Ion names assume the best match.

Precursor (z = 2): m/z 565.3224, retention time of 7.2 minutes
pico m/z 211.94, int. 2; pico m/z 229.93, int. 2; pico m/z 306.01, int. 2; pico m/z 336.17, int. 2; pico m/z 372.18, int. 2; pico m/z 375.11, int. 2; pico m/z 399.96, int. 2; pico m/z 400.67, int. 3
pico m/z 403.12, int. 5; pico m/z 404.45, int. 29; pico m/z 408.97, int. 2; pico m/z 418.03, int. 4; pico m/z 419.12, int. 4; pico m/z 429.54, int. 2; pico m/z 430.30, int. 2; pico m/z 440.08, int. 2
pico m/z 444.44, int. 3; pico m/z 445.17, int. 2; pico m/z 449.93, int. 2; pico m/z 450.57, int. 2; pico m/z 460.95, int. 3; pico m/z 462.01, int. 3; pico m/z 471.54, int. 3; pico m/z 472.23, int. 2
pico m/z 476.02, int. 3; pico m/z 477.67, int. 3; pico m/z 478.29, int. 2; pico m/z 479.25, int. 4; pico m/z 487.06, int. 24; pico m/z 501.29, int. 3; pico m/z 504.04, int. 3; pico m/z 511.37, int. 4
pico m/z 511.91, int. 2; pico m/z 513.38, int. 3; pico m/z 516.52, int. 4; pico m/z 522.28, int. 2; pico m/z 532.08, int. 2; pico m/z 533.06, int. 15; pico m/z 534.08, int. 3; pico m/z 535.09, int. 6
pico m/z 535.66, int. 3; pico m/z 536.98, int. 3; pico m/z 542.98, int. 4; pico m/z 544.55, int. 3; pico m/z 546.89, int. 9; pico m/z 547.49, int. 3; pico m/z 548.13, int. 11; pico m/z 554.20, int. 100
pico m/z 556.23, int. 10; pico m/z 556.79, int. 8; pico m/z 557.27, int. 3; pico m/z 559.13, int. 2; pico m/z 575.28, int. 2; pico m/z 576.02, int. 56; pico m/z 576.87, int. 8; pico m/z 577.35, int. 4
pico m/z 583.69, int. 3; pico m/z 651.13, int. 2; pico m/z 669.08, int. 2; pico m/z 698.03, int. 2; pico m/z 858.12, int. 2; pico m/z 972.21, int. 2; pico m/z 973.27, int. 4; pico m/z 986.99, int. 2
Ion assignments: 554.20 y5, 576.02 b2 +[+304.2071]-RD, 548.13 a2, 556.23 precursor-H2O^2+, 576.87 b2 isotope
Peptide matches:
1. [+304.2071]-RDPNAPR 70%

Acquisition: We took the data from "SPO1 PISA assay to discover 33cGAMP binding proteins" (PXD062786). Material from Bacillus phage SPO1 was analysed. Proteolysis was carried out with trypsin. Instrument: Orbitrap Eclipse, CID. Fragment m/z values are accurate only to about 0.5.